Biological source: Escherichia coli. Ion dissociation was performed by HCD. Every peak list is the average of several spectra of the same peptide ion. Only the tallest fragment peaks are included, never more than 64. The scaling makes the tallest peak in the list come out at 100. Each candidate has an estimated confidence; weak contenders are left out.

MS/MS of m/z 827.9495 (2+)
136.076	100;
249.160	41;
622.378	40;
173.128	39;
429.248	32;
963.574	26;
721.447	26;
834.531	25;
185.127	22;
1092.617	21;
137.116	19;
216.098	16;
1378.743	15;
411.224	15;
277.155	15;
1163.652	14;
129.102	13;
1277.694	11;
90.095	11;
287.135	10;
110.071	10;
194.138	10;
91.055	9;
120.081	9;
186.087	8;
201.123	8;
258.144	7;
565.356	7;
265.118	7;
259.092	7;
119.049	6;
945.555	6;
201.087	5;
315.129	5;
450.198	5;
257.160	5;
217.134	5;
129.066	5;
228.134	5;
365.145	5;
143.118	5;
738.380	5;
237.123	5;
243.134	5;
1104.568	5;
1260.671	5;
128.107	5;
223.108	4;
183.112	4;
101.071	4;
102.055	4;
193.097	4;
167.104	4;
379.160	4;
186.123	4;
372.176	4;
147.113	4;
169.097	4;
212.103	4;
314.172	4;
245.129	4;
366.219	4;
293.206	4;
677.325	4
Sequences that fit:
#1 IYTNAEELVGK(+8)PFR(+10) (confidence 99%)
Modified residues: a heavy SILAC label on K11 and a heavy SILAC label on R14 | Bonds covered: 11 of 13
Peak annotations: 136.076 = Imm-Y, 249.160 = a2+, 622.378 = y5+, 429.248 = y3+, 963.574 = y8+, 721.447 = y6+, 834.531 = y7+, 185.127 = y1+, 1092.617 = y9+, 216.098 = internal-TN, 1378.743 = y12+, 277.155 = b2+, 1163.652 = y10+, 1277.694 = y11+, 287.135 = internal-TNA, 194.138 = internal-GK(+8), 120.081 = Imm-F, 186.087 = internal-NA, 565.356 = y4+, 265.118 = internal-YT, 259.092 = internal-EE, 945.555 = y8-H2O+, 201.087 = internal-AE, 315.129 = internal-NAE, 450.198 = internal-YTNA, 217.134 = internal-PF-CO, 237.123 = internal-YT-CO, 243.134 = internal-EL, 1260.671 = y11-NH3+, 102.055 = Imm-E, 379.160 = internal-YTN, 372.176 = internal-EEL, 245.129 = internal-PF, 293.206 = internal-VGK(+8)